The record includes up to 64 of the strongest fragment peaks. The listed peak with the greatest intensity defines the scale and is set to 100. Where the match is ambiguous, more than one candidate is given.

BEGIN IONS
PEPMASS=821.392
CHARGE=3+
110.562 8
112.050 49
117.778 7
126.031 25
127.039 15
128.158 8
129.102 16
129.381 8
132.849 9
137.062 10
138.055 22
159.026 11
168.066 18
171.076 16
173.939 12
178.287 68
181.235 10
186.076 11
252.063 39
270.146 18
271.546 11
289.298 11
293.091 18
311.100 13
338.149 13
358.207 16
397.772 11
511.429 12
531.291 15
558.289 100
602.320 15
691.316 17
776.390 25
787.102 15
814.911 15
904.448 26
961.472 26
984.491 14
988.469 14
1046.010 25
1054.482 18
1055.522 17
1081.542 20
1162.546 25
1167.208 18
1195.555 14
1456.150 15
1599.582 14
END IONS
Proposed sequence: N(deam)GGAAYRPPVASTGGGSGGASSAGAQQK
Probability: 85%
Chemical formula: C100H160N34O39
Matched intensity: 26%
Measured neutral mass: 2461.154 Da
Peak identities:
| m/z | ion |
|---|---|
| 531.29 | y5 |
| 602.32 | y6 |
| 776.39 | y8 |
| 904.45 | y10 |
| 961.47 | y11 |
| 1162.55 | y14 |
| 1046.01 | y23^2 |
| 1081.54 | y24^2 |
| 691.32 | b7 |
| 984.49 | b10 |
| 1055.52 | b11 |
| 129.10 | y1-H2O |

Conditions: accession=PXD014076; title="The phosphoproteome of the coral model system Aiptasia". Sample organism: Exaiptasia diaphana. Sample conditions: material: whole anemones; extract: TiO2 phosphopeptide enrichment after high pH fractionation. The proteins were cleaved with trypsin. Charge deconvolution was applied to those fragments whose charge was readable.